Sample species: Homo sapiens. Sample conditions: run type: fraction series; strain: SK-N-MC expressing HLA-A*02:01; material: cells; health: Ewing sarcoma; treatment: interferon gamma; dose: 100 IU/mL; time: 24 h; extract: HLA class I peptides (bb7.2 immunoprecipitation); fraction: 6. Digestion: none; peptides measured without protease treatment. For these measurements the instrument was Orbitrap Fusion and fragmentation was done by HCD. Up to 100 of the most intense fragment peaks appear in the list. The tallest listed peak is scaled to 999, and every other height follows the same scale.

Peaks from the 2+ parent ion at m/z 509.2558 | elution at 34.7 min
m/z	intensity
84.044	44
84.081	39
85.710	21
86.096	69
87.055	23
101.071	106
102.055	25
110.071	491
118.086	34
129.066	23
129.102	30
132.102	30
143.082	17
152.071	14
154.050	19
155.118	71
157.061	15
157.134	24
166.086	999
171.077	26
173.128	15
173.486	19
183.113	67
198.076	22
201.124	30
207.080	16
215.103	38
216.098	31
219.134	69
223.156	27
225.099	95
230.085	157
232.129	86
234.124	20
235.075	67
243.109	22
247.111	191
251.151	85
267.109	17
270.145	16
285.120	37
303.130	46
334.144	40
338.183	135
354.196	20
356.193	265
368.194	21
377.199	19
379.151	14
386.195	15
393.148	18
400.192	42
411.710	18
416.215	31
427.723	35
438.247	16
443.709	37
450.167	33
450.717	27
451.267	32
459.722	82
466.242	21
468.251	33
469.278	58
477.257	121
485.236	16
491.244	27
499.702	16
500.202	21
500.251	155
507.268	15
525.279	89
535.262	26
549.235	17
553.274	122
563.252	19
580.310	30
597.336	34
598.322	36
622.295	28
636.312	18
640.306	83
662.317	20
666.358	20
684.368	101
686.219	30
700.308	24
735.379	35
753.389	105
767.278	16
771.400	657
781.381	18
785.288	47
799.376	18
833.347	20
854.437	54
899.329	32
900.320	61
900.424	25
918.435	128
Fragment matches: imm Q-NH3 = 84.044, imm L/I = 86.096, imm Q = 101.071, imm H = 110.071, y1 = 132.102, b2-CH4SO = 183.113, y2-H2O = 201.124, int. M[Oxidation]S-CO = 207.080, int. SQ = 216.098, y2 = 219.134, int. LH-CO = 223.156, int. HS = 225.099, int. M[Oxidation]S = 235.075, b2 = 247.111, int. LH = 251.151, b3-CH4SO = 270.145, int. SSQ-H2O = 285.120, int. SSQ = 303.130, b3 = 334.144, y3-H2O = 338.183, y3 = 356.193, y7-H2O++ = 377.199, b7++ = 400.192, int. SSQL = 416.215, y8-CH4SO++ = 427.723, b8++ = 443.709, int. M[Oxidation]SSQ = 450.167, y8-H2O++ = 450.717, y4-H2O = 451.267, y8++ = 459.722, int. SQLH = 466.242, y4 = 469.278, precursor-CH4SO++ = 477.257, b5-CH4SO = 485.236, precursor-H2O++ = 500.251, b5 = 549.235, y5-NH3 = 580.310, y5 = 597.336, b6-CH4SO = 598.322, b6 = 662.317, y6-H2O = 666.358, y6 = 684.368, b7-CH4SO = 735.379, y7-H2O = 753.389, y7 = 771.400, b7 = 799.376, y8-CH4SO = 854.437, y8-H2O = 900.424, y8 = 918.435
Hits:
1) VM[Oxidation]SSQLHSL [confident, 99%]
Formula: C42H72N12O15S | Monoisotopic mass: 1016.4961 Da | Share of listed intensity explained: 60% | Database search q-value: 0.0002 | Species: Homo sapiens | Measured neutral mass: 1016.497 Da | Order not fixed by the main ion series: none